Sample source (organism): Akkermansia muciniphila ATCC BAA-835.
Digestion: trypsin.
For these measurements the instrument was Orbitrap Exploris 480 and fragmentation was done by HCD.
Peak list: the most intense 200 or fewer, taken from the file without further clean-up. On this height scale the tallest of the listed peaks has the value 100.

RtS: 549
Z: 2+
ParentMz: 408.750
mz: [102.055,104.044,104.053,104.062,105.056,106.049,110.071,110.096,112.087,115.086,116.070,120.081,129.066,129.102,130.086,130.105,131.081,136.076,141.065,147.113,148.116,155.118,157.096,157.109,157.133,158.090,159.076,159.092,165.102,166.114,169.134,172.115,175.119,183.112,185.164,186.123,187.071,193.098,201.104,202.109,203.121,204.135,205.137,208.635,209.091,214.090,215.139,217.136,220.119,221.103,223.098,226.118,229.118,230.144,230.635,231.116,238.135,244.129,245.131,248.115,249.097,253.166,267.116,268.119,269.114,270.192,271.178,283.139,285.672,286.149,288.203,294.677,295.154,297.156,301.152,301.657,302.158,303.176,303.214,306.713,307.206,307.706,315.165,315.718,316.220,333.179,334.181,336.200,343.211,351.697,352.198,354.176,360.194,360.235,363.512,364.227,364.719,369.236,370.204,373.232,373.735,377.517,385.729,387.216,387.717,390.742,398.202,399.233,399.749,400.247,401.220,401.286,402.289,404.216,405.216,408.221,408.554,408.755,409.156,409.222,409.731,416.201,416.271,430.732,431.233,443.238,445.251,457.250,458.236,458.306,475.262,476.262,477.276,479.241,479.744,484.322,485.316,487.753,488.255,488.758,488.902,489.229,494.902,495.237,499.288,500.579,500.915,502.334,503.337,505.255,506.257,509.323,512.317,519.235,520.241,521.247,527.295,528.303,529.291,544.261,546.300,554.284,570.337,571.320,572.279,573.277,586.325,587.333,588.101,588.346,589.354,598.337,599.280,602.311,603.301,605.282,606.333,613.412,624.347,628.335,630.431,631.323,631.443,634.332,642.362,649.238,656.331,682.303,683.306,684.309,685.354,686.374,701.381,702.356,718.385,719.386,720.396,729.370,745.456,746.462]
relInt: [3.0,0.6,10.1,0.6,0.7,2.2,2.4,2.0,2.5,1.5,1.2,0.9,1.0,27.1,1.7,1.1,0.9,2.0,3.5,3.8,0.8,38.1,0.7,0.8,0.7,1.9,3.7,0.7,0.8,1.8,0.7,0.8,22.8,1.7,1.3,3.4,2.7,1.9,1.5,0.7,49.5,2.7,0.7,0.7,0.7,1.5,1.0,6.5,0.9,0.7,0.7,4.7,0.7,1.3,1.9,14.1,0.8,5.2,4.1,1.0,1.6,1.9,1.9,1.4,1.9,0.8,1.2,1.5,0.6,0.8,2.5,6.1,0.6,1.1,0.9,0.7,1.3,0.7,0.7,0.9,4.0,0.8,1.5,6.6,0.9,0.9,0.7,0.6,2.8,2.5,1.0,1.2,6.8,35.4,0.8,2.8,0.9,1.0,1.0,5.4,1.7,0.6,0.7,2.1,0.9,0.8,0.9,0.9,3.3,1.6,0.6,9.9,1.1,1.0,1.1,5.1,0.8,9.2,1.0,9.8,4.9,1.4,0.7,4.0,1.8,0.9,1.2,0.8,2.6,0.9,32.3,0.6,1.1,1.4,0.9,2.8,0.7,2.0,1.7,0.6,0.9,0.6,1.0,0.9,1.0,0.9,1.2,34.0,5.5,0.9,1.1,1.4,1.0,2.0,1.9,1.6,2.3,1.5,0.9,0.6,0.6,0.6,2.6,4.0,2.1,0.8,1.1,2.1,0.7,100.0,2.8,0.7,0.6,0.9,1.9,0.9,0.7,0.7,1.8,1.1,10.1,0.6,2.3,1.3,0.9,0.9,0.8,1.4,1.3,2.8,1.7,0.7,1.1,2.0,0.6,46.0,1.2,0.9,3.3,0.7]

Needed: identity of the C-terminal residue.
R (arginine).

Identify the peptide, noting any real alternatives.
1. ADKTLIR: 99%

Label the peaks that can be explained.
502.334 is y4, 175.119 is y1, 630.431 is y5, 401.286 is y3, 315.718 is y5++, 503.337 is y4 iso1, 373.232 is y6++, 307.206 is y5-NH3++, 159.076 is a2, 745.456 is y6, 399.749 is p-H2O++, 364.227 is y6-H2O++, 484.322 is y4-H2O, 187.071 is b2, 288.203 is y2, 112.087 is imm(R-NH3), 158.090 is y1-NH3, 373.735 is y6++ iso1, 400.247 is p-H2O++ iso1, 315.165 is b3, 271.178 is y2-NH3, 402.289 is y3 iso1, 297.156 is b3-H2O, 306.713 is y5-H2O++, 316.220 is y5++ iso1, 364.719 is y6-NH3++, 398.202 is b4-H2O, 270.192 is y2-H2O, 157.109 is y1-H2O, 307.706 is y5-NH3++ iso1, 746.462 is y6 iso1
Probable second peptide in the scan: VMLDGKR/2 at m/z 409.73, with 231.116 is b2, 303.214 is y2, 360.235 is y3, 475.262 is y4, 588.346 is y5, 719.386 is y6